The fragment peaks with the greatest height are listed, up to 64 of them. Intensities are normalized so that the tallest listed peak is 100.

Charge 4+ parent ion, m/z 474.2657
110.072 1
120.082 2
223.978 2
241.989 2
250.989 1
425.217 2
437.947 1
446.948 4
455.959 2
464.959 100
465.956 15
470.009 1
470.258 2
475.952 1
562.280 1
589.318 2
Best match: KFDVLRAIELFHSYR
Confidence: 0.60
Precursor neutral mass: 1893.034 Da
Annotated peaks:
110.072: imm. H
120.082: imm. F
425.217: y3+
470.009: prec-NH3++++
470.258: prec-NH3++++ M+1
562.280: y4+
589.318: y14+++

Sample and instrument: The sample is from Homo sapiens. Cleavage enzyme: trypsin. Fragmentation was carried out by HCD.